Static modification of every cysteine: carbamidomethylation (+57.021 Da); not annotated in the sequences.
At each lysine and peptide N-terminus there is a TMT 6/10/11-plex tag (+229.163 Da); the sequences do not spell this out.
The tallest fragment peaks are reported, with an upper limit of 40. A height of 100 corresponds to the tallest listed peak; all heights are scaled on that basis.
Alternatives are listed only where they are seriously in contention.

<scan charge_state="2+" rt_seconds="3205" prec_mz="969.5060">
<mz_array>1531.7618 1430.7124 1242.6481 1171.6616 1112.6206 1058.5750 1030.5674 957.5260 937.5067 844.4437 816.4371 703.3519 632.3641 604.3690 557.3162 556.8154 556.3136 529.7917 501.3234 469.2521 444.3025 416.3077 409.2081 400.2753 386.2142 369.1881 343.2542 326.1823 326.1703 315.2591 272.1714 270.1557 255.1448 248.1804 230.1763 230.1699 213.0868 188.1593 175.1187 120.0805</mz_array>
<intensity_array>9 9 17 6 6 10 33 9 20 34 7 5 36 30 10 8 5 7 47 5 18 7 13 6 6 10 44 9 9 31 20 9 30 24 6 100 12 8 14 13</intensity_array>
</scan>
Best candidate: LTGMPDLTLSFM(ox)NPR
How sure: 0.99
Modifications: oxidation on M12
Calculated mass: 1936.9953 Da
Error: +1.1 ppm
Share of listed intensity explained: 84%
Bond coverage: 11 of 14
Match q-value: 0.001
Organism: Rattus norvegicus
Measured neutral mass: 1936.997 Da
Stretches of unproven order: P5-D6, S10-M12
Peak labels: Imm-F = 120.0805 | y1 = 175.1187 | int. PD = 213.0868 | cleaved tag = 230.1699 | y2-NH3 = 255.1448 | y2 = 272.1714 | a1 = 315.2591 | int. PDL = 326.1703 | b1 = 343.2542 | y3-NH3 = 369.1881 | y3 = 386.2142 | a2 = 416.3077 | b2 = 444.3025 | y4-CH4SO = 469.2521 | b3 = 501.3234 | a4 = 604.3690 | b4 = 632.3641 | y6-CH4SO = 703.3519 | y7-CH4SO = 816.4371 | b6 = 844.4437 | precursor-CH4SO 2+ = 937.5067 | b7 = 957.5260 | y9-CH4SO = 1030.5674 | b8 = 1058.5750 | b9 = 1171.6616 | y11-CH4SO = 1242.6481 | y13-CH4SO = 1430.7124 | y14-CH4SO = 1531.7618

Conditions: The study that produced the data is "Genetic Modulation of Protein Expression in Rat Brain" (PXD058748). Species: Rattus norvegicus. For digestion, trypsin was used. Spectra were recorded on Orbitrap Fusion using HCD fragmentation.